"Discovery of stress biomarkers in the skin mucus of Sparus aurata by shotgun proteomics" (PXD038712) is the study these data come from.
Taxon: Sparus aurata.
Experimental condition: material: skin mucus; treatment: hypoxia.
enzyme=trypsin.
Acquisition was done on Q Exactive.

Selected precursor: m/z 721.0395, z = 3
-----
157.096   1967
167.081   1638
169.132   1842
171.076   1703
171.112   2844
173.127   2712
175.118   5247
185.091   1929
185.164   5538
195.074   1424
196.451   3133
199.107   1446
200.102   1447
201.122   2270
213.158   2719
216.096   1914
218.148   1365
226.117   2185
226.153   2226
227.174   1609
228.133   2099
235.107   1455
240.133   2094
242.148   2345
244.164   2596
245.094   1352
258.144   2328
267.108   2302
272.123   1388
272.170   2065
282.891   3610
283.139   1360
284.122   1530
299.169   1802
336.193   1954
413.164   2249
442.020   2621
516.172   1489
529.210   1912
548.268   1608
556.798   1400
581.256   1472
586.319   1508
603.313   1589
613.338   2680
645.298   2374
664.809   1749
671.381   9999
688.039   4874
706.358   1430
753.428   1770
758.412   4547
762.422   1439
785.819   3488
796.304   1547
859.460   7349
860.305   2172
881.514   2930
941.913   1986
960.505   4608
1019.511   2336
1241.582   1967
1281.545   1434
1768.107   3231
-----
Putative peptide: VINTSAAGPSTTTTTSPSQAIR
Chance of being right: 0.90
Modified residues: none
Chemical formula: C89H153N27O35
Calculated mass: 2160.1022 Da
Error: -2.6 ppm
Bonds covered: 7 of 21
Protein match: Chromodomain-helicase-DNA-binding protein 8 (CHD8, A0A671XYC6)
Ions assigned:
y1 175.118
y6 671.381
y6++ 336.193
y7 758.412
y8 859.460
y9 960.505
b2 213.158
b6 586.319
a2 185.164
AAG internal 200.102
AGP internal 226.117
SPS internal 272.123